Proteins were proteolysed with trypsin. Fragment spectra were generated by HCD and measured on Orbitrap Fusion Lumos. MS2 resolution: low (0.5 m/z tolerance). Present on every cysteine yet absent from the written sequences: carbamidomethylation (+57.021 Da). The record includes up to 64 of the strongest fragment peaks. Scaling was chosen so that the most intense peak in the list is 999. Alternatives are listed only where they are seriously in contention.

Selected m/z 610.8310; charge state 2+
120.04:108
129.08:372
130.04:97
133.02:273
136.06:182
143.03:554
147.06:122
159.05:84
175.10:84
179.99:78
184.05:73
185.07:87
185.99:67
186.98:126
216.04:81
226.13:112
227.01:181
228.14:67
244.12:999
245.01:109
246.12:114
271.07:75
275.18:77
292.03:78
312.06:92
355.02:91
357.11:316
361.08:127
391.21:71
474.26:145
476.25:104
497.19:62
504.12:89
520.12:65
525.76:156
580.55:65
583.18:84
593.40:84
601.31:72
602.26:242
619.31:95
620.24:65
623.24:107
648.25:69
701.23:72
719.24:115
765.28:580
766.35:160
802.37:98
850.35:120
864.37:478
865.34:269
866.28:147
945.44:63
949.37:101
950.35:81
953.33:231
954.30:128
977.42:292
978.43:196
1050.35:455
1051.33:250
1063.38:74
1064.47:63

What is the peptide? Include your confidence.
DQIVYQIDVK 99%

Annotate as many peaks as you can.
244.12 = b2; 765.28 = y6; 864.37 = y7; 129.08 = y1-H2O; 357.11 = b3; 977.42 = y8; 865.34 = y7 iso1; 602.26 = y5; 978.43 = y8 iso1; 136.06 = imm(Y); 227.01 = b2-NH3; 766.35 = y6 iso1; 474.26 = y4; 361.08 = y3; 147.06 = y1; 719.24 = a6; 246.12 = y2; 619.31 = b5; 216.04 = a2; 601.31 = b5-H2O

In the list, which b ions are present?
b2, b3 and b5.